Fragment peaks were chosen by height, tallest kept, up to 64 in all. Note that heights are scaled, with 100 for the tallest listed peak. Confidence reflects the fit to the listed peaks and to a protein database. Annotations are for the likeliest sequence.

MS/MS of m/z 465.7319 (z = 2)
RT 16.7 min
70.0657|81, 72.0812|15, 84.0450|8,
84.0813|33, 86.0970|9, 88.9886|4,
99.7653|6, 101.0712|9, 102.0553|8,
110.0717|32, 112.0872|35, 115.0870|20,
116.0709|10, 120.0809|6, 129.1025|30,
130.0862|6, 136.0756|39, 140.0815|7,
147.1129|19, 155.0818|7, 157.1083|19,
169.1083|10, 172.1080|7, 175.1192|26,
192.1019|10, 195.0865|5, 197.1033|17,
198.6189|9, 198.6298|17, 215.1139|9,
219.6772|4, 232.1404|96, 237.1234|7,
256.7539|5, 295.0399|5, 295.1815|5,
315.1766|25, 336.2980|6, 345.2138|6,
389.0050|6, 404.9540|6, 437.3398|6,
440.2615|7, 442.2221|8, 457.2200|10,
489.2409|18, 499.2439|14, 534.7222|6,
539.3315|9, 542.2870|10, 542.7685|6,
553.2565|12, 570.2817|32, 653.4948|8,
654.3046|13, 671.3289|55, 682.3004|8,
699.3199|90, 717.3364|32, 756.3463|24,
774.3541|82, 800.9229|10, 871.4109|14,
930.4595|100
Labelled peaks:
175.1192 → y1
232.1404 → y2
489.2409 → y5
717.3364 → y7
774.3541 → y8
442.2221 → b4
499.2439 → b5
570.2817 → b6
699.3199 → b7
756.3463 → b8
157.1083 → y1-H2O
215.1139 → y2-NH3
197.1033 → b2-NH3
553.2565 → b6-NH3
682.3004 → b7-NH3
542.2870 → a6
671.3289 → a7
457.2200 → precursor-NH3^2
930.4595 → precursor
155.0818 → internal-GP
70.0657 → imm(P)
84.0450 → imm(E-H2O)
102.0553 → imm(E)
112.0872 → imm(R-NH3)
Suggested sequence: RGPMGAEGR, probability 99%
Modified residues: none
Cleavages seen: 7 of 8
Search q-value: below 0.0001
Order not shown by the fragments: P3-M4

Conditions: The sample was taken from Schistosoma mansoni. Recorded for this sample: material: esophageal fragment; time: adult, 45 days after mouse infection. The peptides come from proteins digested with trypsin.